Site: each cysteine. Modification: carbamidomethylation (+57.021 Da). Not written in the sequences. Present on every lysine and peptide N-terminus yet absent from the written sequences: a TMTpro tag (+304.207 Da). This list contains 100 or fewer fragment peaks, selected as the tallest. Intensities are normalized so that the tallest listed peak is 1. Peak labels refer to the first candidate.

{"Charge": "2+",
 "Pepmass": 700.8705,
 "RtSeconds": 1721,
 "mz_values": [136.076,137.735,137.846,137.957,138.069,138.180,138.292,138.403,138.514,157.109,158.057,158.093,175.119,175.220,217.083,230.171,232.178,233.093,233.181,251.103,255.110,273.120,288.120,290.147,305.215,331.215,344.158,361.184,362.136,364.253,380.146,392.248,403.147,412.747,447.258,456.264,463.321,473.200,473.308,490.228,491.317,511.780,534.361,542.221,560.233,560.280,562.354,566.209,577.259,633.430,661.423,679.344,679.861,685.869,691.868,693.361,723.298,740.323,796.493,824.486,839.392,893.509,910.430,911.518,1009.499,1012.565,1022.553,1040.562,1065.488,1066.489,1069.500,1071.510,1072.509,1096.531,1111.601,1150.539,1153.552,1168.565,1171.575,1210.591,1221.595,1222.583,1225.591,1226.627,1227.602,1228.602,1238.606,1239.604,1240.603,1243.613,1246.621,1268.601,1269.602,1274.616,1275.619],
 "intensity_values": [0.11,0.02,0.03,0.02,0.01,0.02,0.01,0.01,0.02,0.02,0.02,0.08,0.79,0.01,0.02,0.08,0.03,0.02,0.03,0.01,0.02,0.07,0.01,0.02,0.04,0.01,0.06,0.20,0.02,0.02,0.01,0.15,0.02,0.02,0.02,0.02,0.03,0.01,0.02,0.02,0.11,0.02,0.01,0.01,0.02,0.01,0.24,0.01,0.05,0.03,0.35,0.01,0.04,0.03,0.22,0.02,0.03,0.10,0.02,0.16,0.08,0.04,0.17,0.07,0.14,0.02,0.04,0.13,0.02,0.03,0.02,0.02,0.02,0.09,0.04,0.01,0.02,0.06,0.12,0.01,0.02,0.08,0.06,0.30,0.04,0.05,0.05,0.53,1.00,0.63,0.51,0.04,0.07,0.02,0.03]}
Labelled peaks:
mz,ion
175.119,y1
290.147,y2
361.184,y3
490.228,y4
577.259,y5
740.323,y6
839.392,y7
910.430,y8
1009.499,y9
392.248,b1
491.317,b2
562.354,b3
661.423,b4
824.486,b5
911.518,b6
1040.562,b7
1111.601,b8
1226.627,b9
157.109,y1-H2O
158.093,y1-NH3
273.120,y2-NH3
344.158,y3-NH3
473.200,y4-NH3
560.233,y5-NH3
723.298,y6-NH3
473.308,b2-H2O
893.509,b6-H2O
1022.553,b7-H2O
364.253,a1
463.321,a2
534.361,a3
633.430,a4
796.493,a5
1012.565,a7
691.868,precursor-H2O 2+
217.083,int(SE)
233.093,int(YS-H2O)
251.103,int(YS)
288.120,int(SEA)
362.136,int(YSE-H2O)
380.146,int(YSE)
403.147,int(SEAD)
136.076,immonium Y
305.215,tag ion
Suggested sequence: SVAVYSEADR
Chance of being right: 99%
Chemical formula: C54[13C]7H98N14[15N]2O21
Theoretical neutral mass: 1399.7268 Da
Precursor mass error: -0.3 ppm
Bonds covered: 9 of 9
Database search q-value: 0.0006
Taxon: Mus musculus
Neutral mass: 1399.726 Da

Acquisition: Sample: Mus musculus. Conditions of this sample: extract: streptavidin-enriched biotinylated proteins; fraction: fraction 3. The sample was digested using trypsin. Method used for fragmentation: HCD.